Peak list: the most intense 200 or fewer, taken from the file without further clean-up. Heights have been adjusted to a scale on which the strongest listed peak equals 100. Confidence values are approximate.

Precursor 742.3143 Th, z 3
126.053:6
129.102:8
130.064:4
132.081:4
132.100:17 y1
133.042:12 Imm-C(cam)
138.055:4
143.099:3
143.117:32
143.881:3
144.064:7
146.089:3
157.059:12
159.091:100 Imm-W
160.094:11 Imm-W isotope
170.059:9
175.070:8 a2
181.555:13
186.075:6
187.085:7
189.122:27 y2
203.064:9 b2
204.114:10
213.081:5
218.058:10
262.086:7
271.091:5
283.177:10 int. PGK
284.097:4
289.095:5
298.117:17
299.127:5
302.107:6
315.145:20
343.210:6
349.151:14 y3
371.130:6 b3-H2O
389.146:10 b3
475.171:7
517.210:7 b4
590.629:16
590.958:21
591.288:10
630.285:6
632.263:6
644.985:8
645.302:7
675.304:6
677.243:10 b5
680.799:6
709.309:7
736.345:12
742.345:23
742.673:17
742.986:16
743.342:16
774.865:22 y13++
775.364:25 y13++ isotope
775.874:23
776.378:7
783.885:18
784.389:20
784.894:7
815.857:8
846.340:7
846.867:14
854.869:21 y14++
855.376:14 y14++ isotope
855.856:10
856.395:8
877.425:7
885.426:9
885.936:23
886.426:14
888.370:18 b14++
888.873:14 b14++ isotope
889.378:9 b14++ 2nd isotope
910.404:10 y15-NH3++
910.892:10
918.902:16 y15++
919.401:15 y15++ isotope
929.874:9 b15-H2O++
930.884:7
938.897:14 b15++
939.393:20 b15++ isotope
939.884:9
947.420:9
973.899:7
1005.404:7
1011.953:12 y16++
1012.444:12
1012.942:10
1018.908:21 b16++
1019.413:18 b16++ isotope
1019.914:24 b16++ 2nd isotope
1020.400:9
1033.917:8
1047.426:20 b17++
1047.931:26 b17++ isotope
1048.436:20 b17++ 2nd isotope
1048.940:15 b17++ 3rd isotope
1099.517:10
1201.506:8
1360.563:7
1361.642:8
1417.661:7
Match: SDWQC(cam)PGKKRC(cam)C(cam)PDTC(cam)GI (confidence 0.90)
Modified residues: carbamidomethylation on C5, carbamidomethylation on C11, carbamidomethylation on C12 and carbamidomethylation on C16 | Theoretical neutral mass: 2223.9282 Da | Explained intensity: 46% | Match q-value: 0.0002 | Protein: Antileukoproteinase (SLPI, P03973) | Location: 53-70 | Protein's organism: Homo sapiens | Observed mass: 2223.921 Da

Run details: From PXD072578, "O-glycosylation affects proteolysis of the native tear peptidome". The biological material was derived from Homo sapiens. Endogenous (native) tear fluid peptides were profiled to characterise circulating O-glycopeptides and how O-glycan proximity affects proteolytic cleavage. Tear fluid from two individual donors and one pooled sample was analysed label-free without enzymatic digestion. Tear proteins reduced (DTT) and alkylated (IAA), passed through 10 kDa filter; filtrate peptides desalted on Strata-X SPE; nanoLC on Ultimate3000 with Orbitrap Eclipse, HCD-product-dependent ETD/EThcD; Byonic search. Recorded for this sample: material: tear fluid; extract: endogenous peptides (10 kDa filtrate). The spectra come from peptides that were not subjected to protease digestion. The instrument was Orbitrap Eclipse, and the fragmentation method was HCD.